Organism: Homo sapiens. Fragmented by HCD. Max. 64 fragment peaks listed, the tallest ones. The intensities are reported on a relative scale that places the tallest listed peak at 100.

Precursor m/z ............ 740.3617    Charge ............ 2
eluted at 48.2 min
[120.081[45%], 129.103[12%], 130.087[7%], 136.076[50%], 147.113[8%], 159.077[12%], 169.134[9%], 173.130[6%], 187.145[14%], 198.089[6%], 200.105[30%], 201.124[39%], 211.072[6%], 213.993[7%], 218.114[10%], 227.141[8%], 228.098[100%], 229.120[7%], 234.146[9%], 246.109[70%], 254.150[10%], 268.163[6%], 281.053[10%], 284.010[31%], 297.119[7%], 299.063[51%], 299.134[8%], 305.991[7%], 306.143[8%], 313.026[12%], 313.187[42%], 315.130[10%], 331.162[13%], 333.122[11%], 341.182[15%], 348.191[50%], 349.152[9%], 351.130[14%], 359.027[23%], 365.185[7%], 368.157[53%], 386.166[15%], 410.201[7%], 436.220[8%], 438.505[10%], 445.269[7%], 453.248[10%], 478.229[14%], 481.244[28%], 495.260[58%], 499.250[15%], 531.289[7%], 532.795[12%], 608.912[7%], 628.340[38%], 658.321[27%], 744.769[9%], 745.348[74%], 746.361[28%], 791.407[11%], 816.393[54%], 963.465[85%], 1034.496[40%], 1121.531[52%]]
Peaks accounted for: y1 +K 147.11, y2 +S 234.15, y3 +N 348.19, y4 +F 495.26, y5 +Y 658.32, y6 +S 745.35, y7 +A 816.39, y8 +F 963.47, y9 +A 1034.50, y10 +S 1121.53, b3 +SGT 246.11, y1-H2O 129.10, y1-NH3 130.09, y3-NH3 331.16, y4-NH3 478.23, b3-H2O 228.10, b4-H2O 341.18, b6-H2O 499.25, a3 218.11, GT internal 159.08, LS-CO internal 173.13, LS internal 201.12, FNS internal 349.15, imm. F 120.08, imm. Y 136.08
Candidate sequences:
  SGTLSAFASYFNSK (prob. 0.99)
Modifications: none; Chemical formula: C67H98N16O22; Calculated mass: 1478.7042 Da; Mass error: +3.2 ppm; Intensity explained: 60%; Bond coverage: 11 of 13; From protein: Disabled homolog 2 (DAB2, P98082); Residues: 676-689; Species: Homo sapiens; Observed mass: 1478.709 Da